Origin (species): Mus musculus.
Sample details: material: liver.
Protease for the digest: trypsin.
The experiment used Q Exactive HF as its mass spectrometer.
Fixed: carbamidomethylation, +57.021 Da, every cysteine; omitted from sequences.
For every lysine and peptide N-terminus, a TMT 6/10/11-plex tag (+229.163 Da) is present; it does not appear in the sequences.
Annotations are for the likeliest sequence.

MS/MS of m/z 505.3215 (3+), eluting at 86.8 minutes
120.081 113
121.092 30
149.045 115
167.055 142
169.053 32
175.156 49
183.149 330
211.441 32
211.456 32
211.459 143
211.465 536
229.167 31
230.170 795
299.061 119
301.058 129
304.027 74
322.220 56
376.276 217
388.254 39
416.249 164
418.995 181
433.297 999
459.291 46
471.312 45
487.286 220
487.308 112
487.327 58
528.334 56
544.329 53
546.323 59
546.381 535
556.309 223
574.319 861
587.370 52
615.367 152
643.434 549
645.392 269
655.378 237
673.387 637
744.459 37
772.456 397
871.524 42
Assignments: 376.276 is y1 +K | 433.297 is y2 +G | 546.381 is y3 +L | 643.434 is y4 +P | 322.220 is y4++ | 416.249 is b1 +W | 487.286 is b2 +A | 574.319 is b3 +S | 673.387 is b4 +V | 772.456 is b5 +V | 871.524 is b6 +V | 556.309 is b3-H2O | 655.378 is b4-H2O | 388.254 is a1 | 459.291 is a2 | 546.323 is a3 | 645.392 is a4 | 744.459 is a5 | 230.170 is whole tag
Possible sequences:
1. WASVVVPLGK: 0.99
Modifications: only the fixed ones
Elemental formula: C67[13C]8H122N14[15N]2O16
Monoisotopic mass: 1512.9434 Da
Intensity explained: 71%
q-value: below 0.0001
Residues the ladder does not order: none